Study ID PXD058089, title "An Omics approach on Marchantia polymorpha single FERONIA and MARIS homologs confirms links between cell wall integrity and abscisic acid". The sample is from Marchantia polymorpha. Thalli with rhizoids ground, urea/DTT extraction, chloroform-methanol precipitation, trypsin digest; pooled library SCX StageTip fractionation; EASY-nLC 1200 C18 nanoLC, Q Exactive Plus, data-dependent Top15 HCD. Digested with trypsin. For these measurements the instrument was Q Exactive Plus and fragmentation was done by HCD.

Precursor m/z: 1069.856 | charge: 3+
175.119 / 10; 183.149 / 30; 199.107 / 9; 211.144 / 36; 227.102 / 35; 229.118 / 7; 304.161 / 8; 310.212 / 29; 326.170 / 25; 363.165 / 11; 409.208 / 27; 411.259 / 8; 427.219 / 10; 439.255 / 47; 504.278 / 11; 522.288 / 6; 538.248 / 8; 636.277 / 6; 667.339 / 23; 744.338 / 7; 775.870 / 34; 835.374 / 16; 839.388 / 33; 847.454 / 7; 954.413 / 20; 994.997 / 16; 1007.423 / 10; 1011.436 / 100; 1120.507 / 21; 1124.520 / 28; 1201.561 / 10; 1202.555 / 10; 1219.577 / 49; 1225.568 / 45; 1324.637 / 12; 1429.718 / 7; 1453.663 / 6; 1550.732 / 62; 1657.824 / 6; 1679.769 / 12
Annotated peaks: 175.12 y1 +R, 304.16 y2 +E, 504.28 y4 +SI, 667.34 y5 +Y, 839.39 y7 +GD, 954.41 y8 +D, 1011.44 y9 +G, 1124.52 y10 +L, 1225.57 y11 +T, 1324.64 y12 +V, 1550.73 y14 +PE, 775.87 y14^2, 1679.77 y15 +E, 995.00 y18^2 +PIV, 363.17 b3 +YAQ, 636.28 b5 +IC[+57.0215], 835.37 b7 +QA, 1007.42 b9 +N[+0.9840]G, 1120.51 b10 +L, 1219.58 b11 +V, 1429.72 b13 +PI, 1657.82 b15 +VE, 1201.56 b11-H2O, 1202.56 b11-NH3, 183.15 internal PI-CO, 199.11 internal EP-CO, 211.14 internal PI, 227.10 internal EP, 229.12 internal VE, 310.21 internal LVP, 326.17 internal VEP, 427.22 internal PEVT, 439.26 internal PIVE
What it could be:
- YAQIC[+57.0215]QAN[+0.9840]GLVPIVEPEVTLGDGDYSIER: fairly confident
Calculated mass: 3206.5442 Da
Explained intensity: 92%
From protein: Fructose-bisphosphate aldolase (AXG93_684s1190, A0A176W6T7)
Protein positions: 249-277
Taxon: Marchantia polymorpha
Precursor neutral mass: 3206.546 Da
Residues the ladder does not order: Y1-Q3, I4-C5, Q6-A7, N8-G9, P12-I13, P16-E17, G23-D24, S26-I27